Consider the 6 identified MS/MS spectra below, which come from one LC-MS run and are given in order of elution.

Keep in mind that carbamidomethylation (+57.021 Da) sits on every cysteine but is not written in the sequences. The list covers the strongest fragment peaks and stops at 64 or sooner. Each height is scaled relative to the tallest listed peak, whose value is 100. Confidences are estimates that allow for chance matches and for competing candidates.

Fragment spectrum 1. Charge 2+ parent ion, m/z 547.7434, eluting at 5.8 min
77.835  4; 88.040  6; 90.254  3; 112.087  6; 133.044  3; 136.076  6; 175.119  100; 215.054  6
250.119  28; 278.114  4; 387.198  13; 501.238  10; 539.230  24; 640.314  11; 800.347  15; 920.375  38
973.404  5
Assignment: NYCRNPDR (fairly confident, 95%)
Modified residues: only the fixed ones; Theoretical neutral mass: 1093.4723 Da; Mass error: -0.1 ppm; Precursor neutral mass: 1093.472 Da
Labelled peaks: 175.119 (y1); 387.198 (y3); 501.238 (y4); 278.114 (b2); 920.375 (b7); 640.314 (y5-NH3); 800.347 (y6-NH3); 250.119 (a2); 539.230 (prec-NH3++); 88.040 (imm(D)); 112.087 (imm(R-NH3)); 133.044 (imm(C(cam))); 136.076 (imm(Y))

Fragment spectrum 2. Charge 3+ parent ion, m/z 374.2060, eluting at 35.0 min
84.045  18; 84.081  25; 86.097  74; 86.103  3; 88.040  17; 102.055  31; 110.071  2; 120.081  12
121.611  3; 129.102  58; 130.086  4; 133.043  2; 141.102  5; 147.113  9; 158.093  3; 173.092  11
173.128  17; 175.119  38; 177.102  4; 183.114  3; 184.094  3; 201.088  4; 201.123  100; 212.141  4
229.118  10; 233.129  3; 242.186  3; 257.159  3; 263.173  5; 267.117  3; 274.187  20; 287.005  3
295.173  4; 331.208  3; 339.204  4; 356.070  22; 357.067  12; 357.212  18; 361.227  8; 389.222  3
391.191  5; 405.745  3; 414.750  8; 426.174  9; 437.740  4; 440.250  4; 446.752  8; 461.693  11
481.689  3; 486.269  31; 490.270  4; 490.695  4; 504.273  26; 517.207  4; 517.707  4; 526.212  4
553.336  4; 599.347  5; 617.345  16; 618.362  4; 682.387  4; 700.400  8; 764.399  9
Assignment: DLKM[Oxidation]LETVR (confident, 98%)
Modified residues: oxidation on M4; Theoretical neutral mass: 1119.5958 Da; Mass error: +0.3 ppm; Organism: Homo sapiens; Precursor neutral mass: 1119.596 Da
Labelled peaks: 175.119 (y1); 274.187 (y2); 504.273 (y4); 764.399 (y6); 446.752 (y7++); 229.118 (b2); 357.212 (b3); 617.345 (b5); 158.093 (y1-NH3); 257.159 (y2-NH3); 486.269 (y4-H2O); 599.347 (y5-H2O); 700.400 (y6-CH4SO); 414.750 (y7-CH4SO++); 437.740 (y7-H2O++); 339.204 (b3-H2O); 440.250 (b4-CH4SO); 553.336 (b5-CH4SO); 88.040 (a1); 201.123 (a2); 242.186 (int. LK); 389.222 (int. LKM[Oxidation]); 84.045 (imm(E-H2O)); 84.081 (imm(K-NH3)); 86.097 (imm(L/I)); 102.055 (imm(E))

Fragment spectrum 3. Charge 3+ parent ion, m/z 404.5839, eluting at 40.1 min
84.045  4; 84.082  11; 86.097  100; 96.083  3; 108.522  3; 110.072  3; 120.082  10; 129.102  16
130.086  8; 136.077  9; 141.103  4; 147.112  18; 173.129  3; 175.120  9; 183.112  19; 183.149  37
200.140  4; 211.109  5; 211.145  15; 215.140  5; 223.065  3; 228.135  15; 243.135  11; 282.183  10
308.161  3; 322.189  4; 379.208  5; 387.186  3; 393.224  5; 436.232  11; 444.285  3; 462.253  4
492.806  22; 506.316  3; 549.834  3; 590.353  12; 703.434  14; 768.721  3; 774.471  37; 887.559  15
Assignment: INPLALKESVK (confident, 99%)
Modified residues: none; Theoretical neutral mass: 1210.7285 Da; Mass error: +1.1 ppm; Organism: Homo sapiens; Precursor neutral mass: 1210.730 Da
Labelled peaks: 147.112 (y1); 462.253 (y4); 590.353 (y5); 703.434 (y6); 774.471 (y7); 887.559 (y8); 444.285 (y8++); 492.806 (y9++); 549.834 (y10++); 228.135 (b2); 129.102 (y1-H2O); 130.086 (y1-NH3); 211.109 (b2-NH3); 308.161 (b3-NH3); 200.140 (a2); 183.149 (int. PL-CO); 211.145 (int. PL); 282.183 (int. PLA); 84.045 (imm(E-H2O)); 84.082 (imm(K-NH3)); 86.097 (imm(L/I))

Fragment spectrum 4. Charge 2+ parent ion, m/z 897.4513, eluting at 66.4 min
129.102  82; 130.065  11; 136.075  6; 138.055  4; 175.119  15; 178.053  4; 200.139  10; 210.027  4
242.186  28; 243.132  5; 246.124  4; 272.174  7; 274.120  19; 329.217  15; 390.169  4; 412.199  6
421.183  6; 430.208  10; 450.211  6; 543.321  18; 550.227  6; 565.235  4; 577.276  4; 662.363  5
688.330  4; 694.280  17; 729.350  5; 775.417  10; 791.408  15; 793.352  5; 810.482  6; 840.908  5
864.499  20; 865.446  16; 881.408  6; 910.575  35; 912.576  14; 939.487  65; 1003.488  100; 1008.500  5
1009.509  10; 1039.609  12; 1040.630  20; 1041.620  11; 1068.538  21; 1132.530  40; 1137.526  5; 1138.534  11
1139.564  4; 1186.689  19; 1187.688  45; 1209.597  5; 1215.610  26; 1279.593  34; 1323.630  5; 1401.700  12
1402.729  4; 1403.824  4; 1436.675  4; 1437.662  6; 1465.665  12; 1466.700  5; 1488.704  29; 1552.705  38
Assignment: LKSWFEPLVEDM[Oxidation]QR (confident, 99%)
Modified residues: oxidation on M12; Theoretical neutral mass: 1792.8818 Da; Mass error: +3.5 ppm; Organism: Homo sapiens; Precursor neutral mass: 1792.888 Da
Labelled peaks: 175.119 (y1); 450.211 (y3); 565.235 (y4); 694.280 (y5); 793.352 (y6); 1003.488 (y8); 1132.530 (y9); 1279.593 (y10); 1465.665 (y11); 1552.705 (y12); 840.908 (y13++); 242.186 (b2); 329.217 (b3); 662.363 (b5); 791.408 (b6); 729.350 (y6-CH4SO); 939.487 (y8-CH4SO); 1488.704 (y12-CH4SO); 865.446 (prec-CH4SO++); 421.183 (int. SWF); 550.227 (int. SWFE)

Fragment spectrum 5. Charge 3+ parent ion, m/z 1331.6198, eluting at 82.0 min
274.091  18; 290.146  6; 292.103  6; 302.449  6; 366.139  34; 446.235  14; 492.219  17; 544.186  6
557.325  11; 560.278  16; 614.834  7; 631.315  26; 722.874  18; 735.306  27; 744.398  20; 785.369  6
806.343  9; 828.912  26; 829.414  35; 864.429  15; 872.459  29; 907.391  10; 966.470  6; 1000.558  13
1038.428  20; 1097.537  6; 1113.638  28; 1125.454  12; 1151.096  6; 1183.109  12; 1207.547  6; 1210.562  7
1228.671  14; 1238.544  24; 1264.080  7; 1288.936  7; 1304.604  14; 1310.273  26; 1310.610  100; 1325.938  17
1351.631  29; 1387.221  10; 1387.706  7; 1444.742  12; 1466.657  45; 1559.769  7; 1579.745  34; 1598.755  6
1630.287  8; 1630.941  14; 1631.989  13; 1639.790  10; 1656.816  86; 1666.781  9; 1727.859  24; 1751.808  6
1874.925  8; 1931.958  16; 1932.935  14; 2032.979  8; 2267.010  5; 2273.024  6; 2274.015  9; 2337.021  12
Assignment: YRGDQDATMSILDISM[Oxidation]M[Oxidation]TGFAPDTDDLKQLANGVDR (confident, 99%)
Modified residues: oxidation on M16 and oxidation on M17; Theoretical neutral mass: 3991.8238 Da; Mass error: +3.5 ppm; Organism: Homo sapiens; Precursor neutral mass: 3991.838 Da
Labelled peaks: 290.146 (y2); 446.235 (y4); 560.278 (y5); 631.315 (y6); 744.398 (y7); 872.459 (y8); 1000.558 (y9); 1113.638 (y10); 557.325 (y10++); 1228.671 (y11); 614.834 (y11++); 1444.742 (y13); 722.874 (y13++); 1559.769 (y14); 1656.816 (y15); 828.912 (y15++); 1727.859 (y16); 864.429 (y16++); 1874.925 (y17); 1931.958 (y18); 966.470 (y18++); 2032.979 (y19); 1207.547 (y22++); 1264.080 (y23++); 492.219 (b4); 735.306 (b6); 806.343 (b7); 907.391 (b8); 1038.428 (b9); 1125.454 (b10); 1238.544 (b11); 1351.631 (b12); 1466.657 (b13); 1579.745 (b14); 1666.781 (b15); 2337.021 (b21); 1639.790 (y15-NH3); 2273.024 (b21-CH4SO); 1325.938 (prec-NH3+++); 544.186 (int. PDTDD); 829.414 (y15++ isotope); 2274.015 (b21-CH4SO isotope)

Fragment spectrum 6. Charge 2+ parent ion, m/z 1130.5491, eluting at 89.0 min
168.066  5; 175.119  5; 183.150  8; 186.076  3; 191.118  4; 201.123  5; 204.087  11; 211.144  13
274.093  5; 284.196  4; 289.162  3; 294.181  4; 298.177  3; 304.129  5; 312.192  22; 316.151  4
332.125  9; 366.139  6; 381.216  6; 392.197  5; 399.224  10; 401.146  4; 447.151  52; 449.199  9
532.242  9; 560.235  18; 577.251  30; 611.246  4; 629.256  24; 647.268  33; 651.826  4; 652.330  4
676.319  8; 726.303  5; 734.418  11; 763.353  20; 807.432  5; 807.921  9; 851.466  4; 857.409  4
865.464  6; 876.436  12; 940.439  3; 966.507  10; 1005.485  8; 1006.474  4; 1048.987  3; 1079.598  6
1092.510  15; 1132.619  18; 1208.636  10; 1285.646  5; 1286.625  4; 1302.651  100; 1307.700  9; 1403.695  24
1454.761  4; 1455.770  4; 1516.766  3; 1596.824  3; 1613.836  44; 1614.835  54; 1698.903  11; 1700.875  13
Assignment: [Gln->pyro-Glu]-QGYDLSPLTPLSELSVQCNR (confident, 99%)
Modified residues: cyclisation to pyroglutamate on the N-terminus; Theoretical neutral mass: 2259.0841 Da; Mass error: -0.2 ppm; Organism: Homo sapiens; Precursor neutral mass: 2259.084 Da
Labelled peaks: 175.119 (y1); 289.162 (y2); 449.199 (y3); 577.251 (y4); 676.319 (y5); 763.353 (y6); 876.436 (y7); 1005.485 (y8); 1092.510 (y9); 1302.651 (y11); 651.826 (y11++); 1403.695 (y12); 1516.766 (y13); 1613.836 (y14); 1700.875 (y15); 332.125 (b3); 447.151 (b4); 560.235 (b5); 647.268 (b6); 857.409 (b8); 1596.824 (y14-NH3); 629.256 (b6-H2O); 726.303 (b7-H2O); 940.439 (b9-H2O); 304.129 (a3); 532.242 (a5); 183.150 (int. PL-CO); 201.123 (int. LS); 211.144 (int. PL); 294.181 (int. PLT-H2O); 298.177 (int. LSP); 312.192 (int. PLT); 316.151 (int. DLS); 399.224 (int. SPLT); 652.330 (y11++ isotope); 1614.835 (y14 isotope)

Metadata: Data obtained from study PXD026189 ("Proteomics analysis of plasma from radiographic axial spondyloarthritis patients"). Taxonomy: Homo sapiens. Plasma depleted of six abundant proteins (Hu6 affinity cartridge), short SDS-PAGE migration, single band excised, trypsin digestion, label-free LC-MS/MS on Q Exactive HF. Sample conditions: material: depleted plasma; treatment: adalimumab; clinical group: axial spondyloarthritis, responder. Enzymatic digestion was performed using trypsin. For these measurements the instrument was Q Exactive HF.